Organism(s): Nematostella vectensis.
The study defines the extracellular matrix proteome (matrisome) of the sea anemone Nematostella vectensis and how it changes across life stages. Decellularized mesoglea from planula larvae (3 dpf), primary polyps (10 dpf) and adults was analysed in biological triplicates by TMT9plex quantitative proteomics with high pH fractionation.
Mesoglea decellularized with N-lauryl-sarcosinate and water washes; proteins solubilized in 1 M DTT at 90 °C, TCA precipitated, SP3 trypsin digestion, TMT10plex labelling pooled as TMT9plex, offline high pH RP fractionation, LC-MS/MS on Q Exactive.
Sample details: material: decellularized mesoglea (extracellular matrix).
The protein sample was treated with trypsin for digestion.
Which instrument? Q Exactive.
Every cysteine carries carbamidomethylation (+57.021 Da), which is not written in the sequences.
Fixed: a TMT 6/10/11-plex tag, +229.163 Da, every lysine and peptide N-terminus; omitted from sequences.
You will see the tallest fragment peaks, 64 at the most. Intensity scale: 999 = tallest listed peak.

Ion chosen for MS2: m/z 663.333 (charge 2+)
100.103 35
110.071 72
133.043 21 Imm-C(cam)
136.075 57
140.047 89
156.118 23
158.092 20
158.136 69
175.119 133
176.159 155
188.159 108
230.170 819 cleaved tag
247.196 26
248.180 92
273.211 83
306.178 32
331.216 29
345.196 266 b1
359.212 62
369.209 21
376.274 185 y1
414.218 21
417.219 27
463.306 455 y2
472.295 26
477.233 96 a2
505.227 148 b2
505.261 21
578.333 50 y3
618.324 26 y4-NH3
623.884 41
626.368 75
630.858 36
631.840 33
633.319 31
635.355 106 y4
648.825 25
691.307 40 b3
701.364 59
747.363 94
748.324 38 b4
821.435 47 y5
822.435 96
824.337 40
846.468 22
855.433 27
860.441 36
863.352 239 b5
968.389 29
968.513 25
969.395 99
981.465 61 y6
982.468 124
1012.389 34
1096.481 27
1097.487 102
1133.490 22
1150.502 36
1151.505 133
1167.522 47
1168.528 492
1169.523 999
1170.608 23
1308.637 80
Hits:
1) DCWGDSK - 99%
Modified residues: only the fixed ones; Chemical formula: C51[13C]8H90N12[15N]2O18S; Calculated monoisotopic mass: 1324.6487 Da; Bond coverage: 6 of 6; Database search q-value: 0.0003; Taxon: Nematostella vectensis